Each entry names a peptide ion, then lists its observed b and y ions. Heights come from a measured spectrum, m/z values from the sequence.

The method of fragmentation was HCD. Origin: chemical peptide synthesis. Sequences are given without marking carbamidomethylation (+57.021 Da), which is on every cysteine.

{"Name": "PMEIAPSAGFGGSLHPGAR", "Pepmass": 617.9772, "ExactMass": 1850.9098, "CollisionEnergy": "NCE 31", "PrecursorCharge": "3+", "peaks": {"175.12": [1.00, "y1"],"200.62": [0.04, "y4^2"],"229.10": [0.64, "b2"],"246.16": [0.02, "y2"],"269.15": [0.20, "y5^2"],"303.18": [0.08, "y3"],"358.14": [0.61, "b3"],"369.21": [0.12, "y7^2"],"400.23": [0.92, "y4"],"471.23": [0.29, "b4"],"528.27": [0.20, "y11^2"],"537.29": [0.29, "y5"],"542.26": [0.11, "b5"],"563.79": [0.07, "y12^2"],"607.31": [0.08, "y13^2"],"650.37": [0.04, "y6"],"655.83": [0.35, "y14^2"],"691.35": [0.50, "y15^2"],"726.35": [0.01, "b7"],"737.41": [0.08, "y7"],"747.89": [0.07, "y16^2"],"794.43": [0.02, "y8"],"797.39": [0.02, "b8"],"851.45": [0.43, "y9"],"854.41": [0.05, "b9"],"877.94": [0.04, "y18^2"],"1055.54": [0.12, "y11"],"1126.58": [0.08, "y12"],"1202.55": [0.05, "b13"],"1213.61": [0.15, "y13"],"1310.66": [0.09, "y14"],"1381.70": [0.03, "y15"]}}

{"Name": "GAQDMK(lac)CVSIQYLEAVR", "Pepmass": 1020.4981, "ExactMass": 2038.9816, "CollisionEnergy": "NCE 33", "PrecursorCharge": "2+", "peaks": {"129.07": [0.05, "b2"],"175.12": [0.26, "y1"],"274.19": [0.05, "y2"],"345.22": [0.22, "y3"],"372.15": [0.12, "b4"],"474.27": [0.13, "y4"],"503.19": [0.09, "b5"],"587.35": [0.11, "y5"],"703.31": [0.07, "b6"],"750.41": [0.17, "y6"],"878.47": [0.33, "y7"],"991.56": [0.20, "y8"],"1078.59": [1.00, "y9"],"1177.66": [0.41, "y10"]}}

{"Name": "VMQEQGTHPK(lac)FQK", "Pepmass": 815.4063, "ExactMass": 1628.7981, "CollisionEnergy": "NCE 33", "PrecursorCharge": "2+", "peaks": {"147.11": [0.14, "y1"],"359.17": [0.29, "b3"],"422.24": [0.23, "y3"],"719.41": [1.00, "y5"],"765.87": [0.23, "y12^2"],"856.47": [0.22, "y6"],"1014.54": [0.39, "y8"],"1355.64": [0.19, "b11"]}}

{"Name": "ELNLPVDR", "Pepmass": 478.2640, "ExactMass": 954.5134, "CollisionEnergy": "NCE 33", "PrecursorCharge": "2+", "peaks": {"175.12": [0.36, "y1"],"243.13": [0.08, "b2"],"243.64": [0.07, "y4^2"],"290.15": [0.04, "y2"],"357.18": [0.08, "b3"],"389.21": [0.10, "y3"],"486.27": [1.00, "y4"],"599.35": [0.12, "y5"],"713.39": [0.33, "y6"],"826.48": [0.01, "y7"]}}

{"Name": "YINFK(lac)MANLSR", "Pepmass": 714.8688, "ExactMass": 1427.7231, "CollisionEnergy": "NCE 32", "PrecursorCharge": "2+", "peaks": {"175.12": [0.77, "y1"],"262.15": [0.30, "y2"],"277.15": [0.65, "b2"],"346.18": [0.02, "y6^2"],"375.24": [0.11, "y3"],"391.20": [0.45, "b3"],"446.24": [0.05, "y7^2"],"489.28": [0.18, "y4"],"519.77": [0.06, "y8^2"],"538.27": [0.20, "b4"],"560.32": [0.46, "y5"],"576.80": [0.03, "y9^2"],"584.30": [0.02, "b9^2"],"691.36": [1.00, "y6"],"738.38": [0.04, "b5"],"891.47": [0.92, "y7"],"1038.54": [0.41, "y8"],"1152.58": [0.85, "y9"],"1167.59": [0.04, "b9"],"1265.67": [0.07, "y10"]}}

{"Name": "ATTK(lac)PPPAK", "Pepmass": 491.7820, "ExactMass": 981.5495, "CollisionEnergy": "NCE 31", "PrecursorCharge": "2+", "peaks": {"147.11": [0.24, "y1"],"173.09": [0.31, "b2"],"218.15": [0.02, "y2"],"315.20": [0.11, "y3"],"355.22": [0.06, "y6^2"],"405.74": [0.11, "y7^2"],"412.26": [0.18, "y4"],"474.26": [0.11, "b4"],"509.31": [1.00, "y5"],"571.31": [0.01, "b5"],"668.36": [0.01, "b6"],"709.42": [0.08, "y6"],"765.41": [0.01, "b7"],"836.45": [0.01, "b8"]}}

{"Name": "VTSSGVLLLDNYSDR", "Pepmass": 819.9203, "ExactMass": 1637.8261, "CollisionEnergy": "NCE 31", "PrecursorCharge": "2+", "peaks": {"175.12": [1.00, "y1"],"201.12": [0.47, "b2"],"288.16": [0.10, "b3"],"290.15": [0.08, "y2"],"377.18": [0.19, "y3"],"432.21": [0.32, "b5"],"531.28": [0.14, "b6"],"540.24": [0.07, "y4"],"604.32": [0.02, "y10^2"],"644.36": [0.12, "b7"],"654.28": [0.45, "y5"],"676.35": [0.08, "y12^2"],"757.45": [0.01, "b8"],"769.31": [0.45, "y6"],"882.40": [0.89, "y7"],"995.48": [0.68, "y8"],"1108.56": [0.95, "y9"],"1207.63": [0.04, "y10"],"1262.66": [0.01, "b12"],"1264.65": [0.17, "y11"],"1351.69": [0.14, "y12"],"1438.72": [0.17, "y13"]}}

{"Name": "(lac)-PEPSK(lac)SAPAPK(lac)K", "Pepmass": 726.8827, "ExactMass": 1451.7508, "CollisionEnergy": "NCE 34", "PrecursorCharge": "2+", "peaks": {"147.11": [0.58, "y1"],"170.08": [0.45, "b1"],"299.12": [0.17, "b2"],"347.23": [0.33, "y2"],"396.18": [0.07, "b3"],"444.28": [1.00, "y3"],"612.37": [0.76, "y5"],"683.41": [0.27, "y6"],"770.44": [0.73, "y7"],"970.56": [0.27, "y8"],"1009.48": [0.08, "b9"]}}

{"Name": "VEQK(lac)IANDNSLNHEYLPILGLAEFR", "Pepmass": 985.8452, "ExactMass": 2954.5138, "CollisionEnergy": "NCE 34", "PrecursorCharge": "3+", "peaks": {"175.12": [0.25, "y1"],"229.12": [0.27, "b2"],"322.19": [0.24, "y2"],"357.18": [0.31, "b3"],"508.30": [0.05, "y9^2"],"522.27": [0.06, "y4"],"557.29": [0.25, "b4"],"635.35": [0.06, "y5"],"670.38": [0.04, "b5"],"692.37": [0.28, "y6"],"805.46": [0.24, "y7"],"836.45": [0.06, "y14^2"],"1015.59": [1.00, "y9"],"1108.06": [0.05, "y19^2"],"1128.68": [0.23, "y10"],"1143.58": [0.12, "y20^2"],"1200.12": [0.04, "y21^2"],"1291.74": [0.30, "y11"],"1420.78": [0.19, "y12"],"1557.84": [0.12, "y13"],"1671.89": [0.06, "y14"]}}